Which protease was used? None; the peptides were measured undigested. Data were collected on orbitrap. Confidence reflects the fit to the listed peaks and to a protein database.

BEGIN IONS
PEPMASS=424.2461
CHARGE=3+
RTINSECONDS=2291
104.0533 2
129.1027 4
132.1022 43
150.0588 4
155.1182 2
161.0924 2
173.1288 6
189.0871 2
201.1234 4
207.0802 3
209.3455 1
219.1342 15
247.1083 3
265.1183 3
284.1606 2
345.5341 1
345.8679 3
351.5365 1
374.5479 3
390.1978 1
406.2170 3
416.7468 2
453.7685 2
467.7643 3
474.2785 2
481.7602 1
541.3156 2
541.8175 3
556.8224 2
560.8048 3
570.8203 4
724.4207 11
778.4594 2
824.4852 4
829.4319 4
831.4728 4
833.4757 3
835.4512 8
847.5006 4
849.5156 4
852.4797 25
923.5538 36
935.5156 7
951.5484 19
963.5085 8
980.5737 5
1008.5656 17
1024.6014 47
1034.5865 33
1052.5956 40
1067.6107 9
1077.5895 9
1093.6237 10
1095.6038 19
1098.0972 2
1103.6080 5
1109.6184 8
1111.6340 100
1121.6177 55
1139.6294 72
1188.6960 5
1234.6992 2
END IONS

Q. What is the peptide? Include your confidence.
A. SPRVQRQVTSL [0.99]

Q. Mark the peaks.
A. [(132.1022, "y1+"), (161.0924, "internal TS-CO"), (189.0871, "internal TS"), (201.1234, "y2-H2O+"), (219.1342, "y2+"), (467.7643, "b8-NH3++"), (724.4207, "b6+"), (824.4852, "a7+"), (831.4728, "y7+"), (835.4512, "b7-NH3+"), (852.4797, "b7+"), (923.5538, "a8+"), (951.5484, "b8+"), (1024.6014, "a9+"), (1034.5865, "b9-H2O+"), (1052.5956, "b9+"), (1111.6340, "a10+"), (1121.6177, "b10-H2O+"), (1139.6294, "b10+")]